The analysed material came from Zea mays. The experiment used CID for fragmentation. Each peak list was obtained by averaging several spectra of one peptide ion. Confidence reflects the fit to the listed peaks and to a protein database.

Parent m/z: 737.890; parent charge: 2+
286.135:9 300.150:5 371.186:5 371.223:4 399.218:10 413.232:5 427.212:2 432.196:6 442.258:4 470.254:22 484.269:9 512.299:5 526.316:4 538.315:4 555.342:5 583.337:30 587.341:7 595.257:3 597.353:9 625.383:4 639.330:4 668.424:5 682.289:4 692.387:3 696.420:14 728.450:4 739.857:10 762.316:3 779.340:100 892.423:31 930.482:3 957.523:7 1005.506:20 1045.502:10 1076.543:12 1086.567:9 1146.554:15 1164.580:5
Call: AVDLALLPSYPC[Carbamidomethyl]R
Confidence: near certain, 99%
Molecular formula: C66H107N17O19S
Theoretical neutral mass: 1473.7650 Da
Residues whose order the peaks leave open: A1-D3, P11-R13
Annotation: y(6) 779.340; y(7) 892.423; b(6) 583.337; b(5) 470.254; y(8) 1005.506; b(7) 696.420; y(9) 1076.543; b(4) 399.218; b(3) 286.135; y(3) 432.196; a(6) 555.342; int DLAL 413.232; int DLA 300.150; a(7) 668.424; y(5) 682.289; a(5) 442.258; a(4) 371.223; y(6)-NH3 762.316; y(4) 595.257